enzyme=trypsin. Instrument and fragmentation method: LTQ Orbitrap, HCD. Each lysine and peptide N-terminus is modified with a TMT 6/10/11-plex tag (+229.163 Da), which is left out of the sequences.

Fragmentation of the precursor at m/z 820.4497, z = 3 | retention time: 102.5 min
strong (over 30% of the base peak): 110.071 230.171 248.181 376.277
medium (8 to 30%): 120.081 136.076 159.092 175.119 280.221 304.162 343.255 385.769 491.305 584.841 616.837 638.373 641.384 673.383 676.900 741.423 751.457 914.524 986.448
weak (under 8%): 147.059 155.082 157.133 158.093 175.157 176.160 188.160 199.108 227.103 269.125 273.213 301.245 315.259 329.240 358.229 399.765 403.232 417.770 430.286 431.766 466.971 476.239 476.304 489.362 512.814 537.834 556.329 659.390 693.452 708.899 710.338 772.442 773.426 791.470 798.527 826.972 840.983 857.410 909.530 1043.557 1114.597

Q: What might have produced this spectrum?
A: KM[Oxidation]GAPESGLAEYLFDK
Confidence: strong
Not ruled out: none

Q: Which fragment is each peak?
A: y1+ = 376.277; y2+ = 491.305; y3+ = 638.373; y4+ = 751.457; y5+ = 914.524; y6+ = 1043.557; y7+ = 1114.597; b4++ = 431.766; b8++ = 616.837; b9++ = 673.383; b10++ = 708.899; b11++ = 773.426; b4-CH4SO+ = 798.527; immonium F = 120.081; immonium Y = 136.076; whole tag = 230.171

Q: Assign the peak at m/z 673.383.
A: m/z 673.383 is identified as b9++, representing the first 9 residues (KMGAPESGL), charge 2+.

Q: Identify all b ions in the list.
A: b4, b8, b9, b10 and b11.

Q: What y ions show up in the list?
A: y1, y2, y3, y4, y5, y6 and y7.